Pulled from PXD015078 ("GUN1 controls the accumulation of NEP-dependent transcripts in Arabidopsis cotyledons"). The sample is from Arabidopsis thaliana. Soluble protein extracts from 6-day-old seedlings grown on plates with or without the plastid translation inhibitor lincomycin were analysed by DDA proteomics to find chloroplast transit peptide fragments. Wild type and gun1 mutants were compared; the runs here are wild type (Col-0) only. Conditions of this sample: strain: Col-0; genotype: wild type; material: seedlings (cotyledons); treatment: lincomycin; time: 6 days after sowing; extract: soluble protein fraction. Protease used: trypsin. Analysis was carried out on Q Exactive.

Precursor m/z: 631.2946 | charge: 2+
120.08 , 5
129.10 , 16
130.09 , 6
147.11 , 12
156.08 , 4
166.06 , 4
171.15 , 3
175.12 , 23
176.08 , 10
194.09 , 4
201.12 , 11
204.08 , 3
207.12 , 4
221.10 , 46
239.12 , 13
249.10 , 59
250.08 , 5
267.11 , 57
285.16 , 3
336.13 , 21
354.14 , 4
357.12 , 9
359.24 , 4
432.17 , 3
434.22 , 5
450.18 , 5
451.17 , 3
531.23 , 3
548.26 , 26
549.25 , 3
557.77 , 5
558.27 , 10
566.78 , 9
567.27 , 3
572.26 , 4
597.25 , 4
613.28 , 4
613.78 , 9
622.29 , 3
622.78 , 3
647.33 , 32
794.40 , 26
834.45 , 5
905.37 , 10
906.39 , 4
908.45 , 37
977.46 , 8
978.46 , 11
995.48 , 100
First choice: EHSNFVNC(cam)VR
Chance of being right: 0.99
Also possible: nothing close
Modified residues: carbamidomethylation on C8
Elemental formula: C52H80N18O17S
Calculated monoisotopic mass: 1260.5670 Da
Explained intensity: 71%
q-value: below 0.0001
Precursor neutral mass: 1260.575 Da
Order taken from the database: C8-V9
Marked peaks: 120.08 = imm F, 175.12 = y1, 239.12 = a2, 249.10 = b2-H2O, 267.11 = b2, 336.13 = b3-H2O, 354.14 = b3, 434.22 = y3, 450.18 = b4-H2O, 531.23 = y4-NH3, 548.26 = y4, 557.77 = y9-H2O(2+), 558.27 = y9-NH3(2+), 566.78 = y9(2+), 597.25 = b5-H2O, 622.29 = prec-H2O(2+), 622.78 = prec-NH3(2+), 647.33 = y5, 794.40 = y6, 908.45 = y7, 977.46 = y8-H2O, 978.46 = y8-NH3, 995.48 = y8